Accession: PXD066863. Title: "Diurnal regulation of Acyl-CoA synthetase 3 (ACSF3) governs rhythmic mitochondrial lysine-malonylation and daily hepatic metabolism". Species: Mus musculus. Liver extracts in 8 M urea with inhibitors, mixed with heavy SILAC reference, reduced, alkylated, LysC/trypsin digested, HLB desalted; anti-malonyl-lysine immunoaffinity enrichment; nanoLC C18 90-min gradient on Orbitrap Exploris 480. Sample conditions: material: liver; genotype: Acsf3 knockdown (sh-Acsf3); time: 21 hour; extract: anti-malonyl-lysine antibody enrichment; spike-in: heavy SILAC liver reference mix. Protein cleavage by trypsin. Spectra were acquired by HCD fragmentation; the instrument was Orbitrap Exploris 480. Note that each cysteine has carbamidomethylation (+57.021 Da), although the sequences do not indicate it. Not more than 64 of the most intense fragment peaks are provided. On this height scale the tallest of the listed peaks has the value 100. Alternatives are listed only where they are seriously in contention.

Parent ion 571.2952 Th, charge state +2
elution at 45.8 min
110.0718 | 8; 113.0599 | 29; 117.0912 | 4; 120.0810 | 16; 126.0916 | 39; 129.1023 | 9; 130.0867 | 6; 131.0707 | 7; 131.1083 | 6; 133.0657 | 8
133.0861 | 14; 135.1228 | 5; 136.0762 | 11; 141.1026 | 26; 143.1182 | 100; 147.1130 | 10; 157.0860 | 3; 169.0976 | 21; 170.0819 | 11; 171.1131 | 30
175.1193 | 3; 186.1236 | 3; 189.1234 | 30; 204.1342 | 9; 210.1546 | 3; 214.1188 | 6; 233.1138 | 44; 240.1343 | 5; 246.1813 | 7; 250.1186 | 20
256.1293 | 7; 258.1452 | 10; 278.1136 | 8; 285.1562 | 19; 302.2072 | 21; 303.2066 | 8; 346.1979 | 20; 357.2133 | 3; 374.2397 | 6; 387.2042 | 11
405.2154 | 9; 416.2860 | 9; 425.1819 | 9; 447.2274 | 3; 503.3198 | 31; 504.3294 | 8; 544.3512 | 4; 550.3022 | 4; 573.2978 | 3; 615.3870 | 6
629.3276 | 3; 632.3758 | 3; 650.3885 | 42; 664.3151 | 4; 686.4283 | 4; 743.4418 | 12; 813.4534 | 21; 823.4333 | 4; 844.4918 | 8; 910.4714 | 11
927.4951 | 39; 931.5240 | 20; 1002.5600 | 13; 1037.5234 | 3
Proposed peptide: AVNYFSK(mal)VK (prob. 0.90)
Modifications: malonylation on K7
Bond coverage: 4 of 8
Order not shown by the fragments: A1-V2, Y4-K7
Assignments:
ion	m/z
y1+	147.11
y2+	246.18
b2+	171.11
b3+	285.16
y1-H2O+	129.10
y1-NH3+	130.09
b6-H2O+	664.32
a2+	143.12
int NYF	425.18
immonium F	120.08
immonium Y	136.08